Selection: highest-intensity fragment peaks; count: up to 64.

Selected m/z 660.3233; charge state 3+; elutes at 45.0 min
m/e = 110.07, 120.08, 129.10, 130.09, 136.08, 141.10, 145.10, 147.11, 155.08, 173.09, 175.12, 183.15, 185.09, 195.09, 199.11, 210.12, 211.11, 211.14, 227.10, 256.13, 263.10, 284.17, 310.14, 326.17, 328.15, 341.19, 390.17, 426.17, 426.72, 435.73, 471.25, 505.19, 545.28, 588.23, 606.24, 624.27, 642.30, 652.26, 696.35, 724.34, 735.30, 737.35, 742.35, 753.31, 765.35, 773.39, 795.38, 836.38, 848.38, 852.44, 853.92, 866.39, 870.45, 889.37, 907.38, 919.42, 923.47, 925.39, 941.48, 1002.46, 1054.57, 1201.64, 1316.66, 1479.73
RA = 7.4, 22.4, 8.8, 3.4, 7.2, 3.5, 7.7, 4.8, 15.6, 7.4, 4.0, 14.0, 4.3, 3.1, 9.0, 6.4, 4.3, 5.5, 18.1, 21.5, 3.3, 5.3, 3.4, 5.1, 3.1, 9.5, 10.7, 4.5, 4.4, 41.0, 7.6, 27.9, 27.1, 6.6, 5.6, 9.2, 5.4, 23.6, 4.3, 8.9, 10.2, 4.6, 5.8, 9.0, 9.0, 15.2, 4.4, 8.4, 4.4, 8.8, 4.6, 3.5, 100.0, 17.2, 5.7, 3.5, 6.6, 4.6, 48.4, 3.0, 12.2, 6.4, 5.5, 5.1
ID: ATTPEYDFIAPIDGFGHK [very high]
Chemical formula: C92H131N21O28 | Monoisotopic mass: 1977.9472 Da | Mass error: +0.4 ppm | Bonds covered: 12 of 17 | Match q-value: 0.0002
Peak labels: y1 (147.11) | y2 (284.17) | y3 (341.19) | y5 (545.28) | y7 (773.39) | y8 (870.45) | y8++ (435.73) | y9 (941.48) | y9++ (471.25) | y10 (1054.57) | y11 (1201.64) | y12 (1316.66) | y13 (1479.73) | b2 (173.09) | b8 (925.39) | y1-H2O (129.10) | y1-NH3 (130.09) | y6-H2O (642.30) | y8-H2O (852.44) | y8-H2O++ (426.72) | y9-H2O (923.47) | b2-H2O (155.08) | b3-H2O (256.13) | b8-H2O (907.38) | a2 (145.10) | int(PI-CO) (183.15) | int(GH) (195.09) | int(TP) (199.11) | int(PI) (211.14) | int(PE) (227.10) | int(DF) (263.10) | int(TPE-H2O) (310.14) | int(PID) (326.17) | int(TPE) (328.15) | int(PEY) (390.17) | int(YDF) (426.17) | int(PEYD) (505.19) | int(PEYDF) (652.26) | int(PEYDFI) (765.35) | H immonium (110.07) | F immonium (120.08) | Y immonium (136.08)

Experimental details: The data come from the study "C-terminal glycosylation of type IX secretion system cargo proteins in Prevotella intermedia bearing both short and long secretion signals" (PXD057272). The sample under study is from Prevotella intermedia ATCC 25611 = DSM 20706. Experimental condition: strain: ATCC 25611; medium: brain-heart infusion and tryptic soy broth with hemin, vitamin K and cysteine; time: 24 h growth. Digestion enzyme: trypsin. For these measurements the instrument was Orbitrap Fusion Lumos.